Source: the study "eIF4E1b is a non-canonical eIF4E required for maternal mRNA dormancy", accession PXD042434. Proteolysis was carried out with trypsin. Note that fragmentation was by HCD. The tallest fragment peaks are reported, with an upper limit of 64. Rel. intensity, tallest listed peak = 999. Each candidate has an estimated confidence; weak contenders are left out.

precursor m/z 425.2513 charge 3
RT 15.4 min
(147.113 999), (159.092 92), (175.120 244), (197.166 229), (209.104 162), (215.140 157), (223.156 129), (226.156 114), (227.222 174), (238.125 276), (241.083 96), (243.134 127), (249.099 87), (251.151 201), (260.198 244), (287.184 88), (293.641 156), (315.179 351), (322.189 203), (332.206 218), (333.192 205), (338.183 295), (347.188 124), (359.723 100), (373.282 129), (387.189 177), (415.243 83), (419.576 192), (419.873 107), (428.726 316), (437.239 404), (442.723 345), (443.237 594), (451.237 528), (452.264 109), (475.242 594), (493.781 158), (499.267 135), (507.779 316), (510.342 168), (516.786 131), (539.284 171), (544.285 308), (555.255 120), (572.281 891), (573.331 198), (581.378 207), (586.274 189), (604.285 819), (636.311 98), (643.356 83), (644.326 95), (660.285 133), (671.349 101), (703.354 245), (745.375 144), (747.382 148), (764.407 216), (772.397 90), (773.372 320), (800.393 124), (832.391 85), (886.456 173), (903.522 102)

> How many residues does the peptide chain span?
11 residues.

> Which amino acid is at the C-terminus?
K = lysine.

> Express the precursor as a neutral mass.
1272.732 Da, which is the difference m/z − 1.00728 multiplied by 3.

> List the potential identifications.
KLEANHAHLIK
Certainty: confident
Competing matches: nothing close

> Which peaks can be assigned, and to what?
- 147.113: y1
- 260.198: y2
- 322.189: internal AHL
- 338.183: b6-H2O++
- 347.188: b6++
- 359.723: y6++
- 373.282: y3
- 419.576: prec-NH3+++
- 442.723: b8-NH3++
- 451.237: b8++
- 452.264: y8++
- 499.267: b9-NH3++
- 507.779: b9++
- 510.342: y4
- 516.786: y9++
- 539.284: b5-NH3
- 573.331: y10++
- 581.378: y5
- 747.382: b7-NH3
- 764.407: b7
- 903.522: y8
Further peaks fit a co-eluting peptide: RSAQEVEHYR (3+, m/z 425.55): y1 175.120, b3 315.179, b4 443.237, y3 475.242, b5 572.281, y4 604.285, b6 671.349, y5 703.354, b7 800.393